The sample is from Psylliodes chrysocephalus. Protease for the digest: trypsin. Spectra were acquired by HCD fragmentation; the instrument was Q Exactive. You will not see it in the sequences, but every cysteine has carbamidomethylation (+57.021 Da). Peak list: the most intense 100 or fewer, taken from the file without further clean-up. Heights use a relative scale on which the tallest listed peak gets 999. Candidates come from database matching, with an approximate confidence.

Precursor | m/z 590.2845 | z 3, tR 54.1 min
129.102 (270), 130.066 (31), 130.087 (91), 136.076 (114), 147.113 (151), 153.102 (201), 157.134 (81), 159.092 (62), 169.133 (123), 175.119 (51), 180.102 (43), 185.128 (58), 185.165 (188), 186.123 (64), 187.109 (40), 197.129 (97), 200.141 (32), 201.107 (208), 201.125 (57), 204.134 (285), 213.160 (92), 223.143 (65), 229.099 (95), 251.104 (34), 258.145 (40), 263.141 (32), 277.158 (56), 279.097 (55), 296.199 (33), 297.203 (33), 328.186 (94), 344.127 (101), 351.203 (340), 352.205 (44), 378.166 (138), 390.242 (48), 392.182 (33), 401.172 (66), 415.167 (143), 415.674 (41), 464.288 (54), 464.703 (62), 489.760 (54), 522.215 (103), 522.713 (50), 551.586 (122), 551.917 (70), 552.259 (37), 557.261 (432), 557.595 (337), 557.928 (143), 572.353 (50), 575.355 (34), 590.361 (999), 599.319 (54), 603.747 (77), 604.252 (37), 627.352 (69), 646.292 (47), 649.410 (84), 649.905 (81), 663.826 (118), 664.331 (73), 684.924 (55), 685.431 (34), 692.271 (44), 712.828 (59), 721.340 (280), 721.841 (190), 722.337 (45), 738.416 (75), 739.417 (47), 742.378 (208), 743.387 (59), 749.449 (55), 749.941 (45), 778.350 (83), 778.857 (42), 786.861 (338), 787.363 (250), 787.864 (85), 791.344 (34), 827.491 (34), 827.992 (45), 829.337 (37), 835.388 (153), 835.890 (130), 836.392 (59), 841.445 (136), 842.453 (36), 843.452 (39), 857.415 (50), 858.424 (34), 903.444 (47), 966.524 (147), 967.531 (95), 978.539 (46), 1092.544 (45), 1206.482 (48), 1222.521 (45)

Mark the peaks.
ion	m/z
y(1)-H2O+	129.102
y(1)-NH3+	130.087
imm Y	136.076
y(1)+	147.113
a(2)+	169.133
y(2)-H2O+	186.123
y(2)-NH3+	187.109
b(2)+	197.129
y(2)+	204.134
PMD internal	344.127
y(3)+	351.203
y(3)+ M+1	352.205
VDY internal	378.166
DYI internal	392.182
y(4)+	464.288
b(8)++	464.703
y(8)++	489.760
y(14)+++	557.261
y(14)+++ M+1	557.595
y(14)+++ M+2	557.928
y(5)+	627.352
y(11)++	663.826
y(11)++ M+1	664.331
PMDSFN internal	692.271
y(12)-NH3++	712.828
y(12)++	721.340
y(12)++ M+1	721.841
y(12)++ M+2	722.337
y(6)+	742.378
y(6)+ M+1	743.387
y(13)-NH3++	778.350
y(13)-NH3++ M+1	778.857
y(13)++	786.861
y(13)++ M+1	787.363
y(13)++ M+2	787.864
b(7)+	791.344
y(14)++	835.388
y(14)++ M+1	835.890
y(14)++ M+2	836.392
y(7)+	841.445
y(7)+ M+1	842.453
y(9)+	1092.544

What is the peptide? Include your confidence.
{"VPMDSFNHVDYIFGK": "99%"}